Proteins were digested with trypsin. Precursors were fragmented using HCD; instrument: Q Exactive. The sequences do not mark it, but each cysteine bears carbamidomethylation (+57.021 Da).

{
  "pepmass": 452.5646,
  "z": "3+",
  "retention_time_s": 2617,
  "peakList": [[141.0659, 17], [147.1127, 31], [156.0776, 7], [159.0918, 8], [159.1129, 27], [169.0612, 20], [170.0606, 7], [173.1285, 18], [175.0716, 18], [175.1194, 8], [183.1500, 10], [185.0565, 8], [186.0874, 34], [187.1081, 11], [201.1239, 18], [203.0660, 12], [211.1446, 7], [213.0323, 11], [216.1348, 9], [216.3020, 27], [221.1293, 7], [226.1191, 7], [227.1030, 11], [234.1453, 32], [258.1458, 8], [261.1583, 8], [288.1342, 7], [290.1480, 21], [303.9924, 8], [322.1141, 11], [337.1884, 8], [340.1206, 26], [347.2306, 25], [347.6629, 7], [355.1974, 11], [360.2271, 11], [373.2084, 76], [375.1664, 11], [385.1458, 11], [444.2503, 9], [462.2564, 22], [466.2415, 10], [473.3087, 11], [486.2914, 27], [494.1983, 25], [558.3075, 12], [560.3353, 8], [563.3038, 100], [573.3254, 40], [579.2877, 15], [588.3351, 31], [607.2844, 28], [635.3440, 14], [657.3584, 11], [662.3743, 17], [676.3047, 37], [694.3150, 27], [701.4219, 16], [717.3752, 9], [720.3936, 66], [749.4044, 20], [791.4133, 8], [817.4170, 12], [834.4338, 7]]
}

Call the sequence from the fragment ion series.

The precursor ion at m/z 452.5646 carries charge 3+, so its neutral mass is 1354.672 Da.

y ions in order from the C-terminus, measured from water plus a proton (19.018):
y1 147.1127: +128.0949 = K
y2 234.1453: +87.0326 = S
y3 347.2306: +113.0853 = L/I
y4 462.2564: +115.0258 = D
y5 563.3038: +101.0474 = T
y6 662.3743: +99.0705 = V
y7 749.4044: +87.0301 = S
Gap from the last y ion to MH+: 606.27 = residues left unassigned

b ladder, read from the N-terminal end, beginning with a proton (1.007):
b2 203.0660: +202.0587 = possibly A + M, or D + S
b ion 494.1983: +291.1323 = possibly Q + Y
b ion 607.2844: +113.0861 = L/I
b ion 694.3150: +87.0306 = S

So far the sequence reads {202.0587}{291.1323}LSVTDLSK, with masses in place of the unread parts. Any L could be I.

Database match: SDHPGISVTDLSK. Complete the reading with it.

SD accounts for the 202.0587 gap (calc. 202.059).
HPG accounts for the 291.1323 gap (calc. 291.133).
The peptide's calculated mass is 1354.673 Da.

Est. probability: 0.99
Ions assigned:
m/z 147.1127: y1
m/z 234.1453: y2
m/z 347.2306: y3
m/z 462.2564: y4
m/z 563.3038: y5
m/z 662.3743: y6
m/z 749.4044: y7
m/z 203.0660: b2
m/z 494.1983: b5
m/z 607.2844: b6
m/z 694.3150: b7
m/z 347.6629: b7^2
m/z 216.1348: y2-H2O
m/z 444.2503: y4-H2O
m/z 185.0565: b2-H2O
m/z 322.1141: b3-H2O
m/z 676.3047: b7-H2O
m/z 175.0716: a2
m/z 579.2877: a6
m/z 258.1458: int GIS
m/z 355.1974: int PGIS